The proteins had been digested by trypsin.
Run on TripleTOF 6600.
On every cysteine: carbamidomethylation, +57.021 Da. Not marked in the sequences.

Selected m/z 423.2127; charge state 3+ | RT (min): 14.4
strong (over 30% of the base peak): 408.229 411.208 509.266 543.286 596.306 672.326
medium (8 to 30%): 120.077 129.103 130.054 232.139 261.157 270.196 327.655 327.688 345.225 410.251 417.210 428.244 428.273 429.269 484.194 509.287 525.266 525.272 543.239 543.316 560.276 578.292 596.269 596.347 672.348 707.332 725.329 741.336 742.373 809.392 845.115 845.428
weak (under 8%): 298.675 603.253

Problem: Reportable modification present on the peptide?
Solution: No modification to report.

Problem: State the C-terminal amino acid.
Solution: K, that is, lysine.

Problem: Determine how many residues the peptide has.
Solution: The peptide is 11 residues long.

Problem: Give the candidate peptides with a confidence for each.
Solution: RLGTDESTFNK
Match confidence: very high

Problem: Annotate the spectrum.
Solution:
- y2+, 261.157
- y3+, 408.229
- y4+, 509.266
- y5+, 596.306
- y6+, 725.329
- b2+, 270.196
- b4+, 428.273
- b5+, 543.286
- b6+, 672.326
- y1-H2O+, 129.103
- y5-H2O+, 578.292
- y6-H2O+, 707.332
- b4-H2O+, 410.251
- b5-H2O+, 525.272
- b6-H2O++, 327.655
- b7-H2O+, 741.336
- p-H2O+++, 417.210

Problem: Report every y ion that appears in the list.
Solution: y2, y3, y4, y5 and y6.

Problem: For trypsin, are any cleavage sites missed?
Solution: 1, after R1.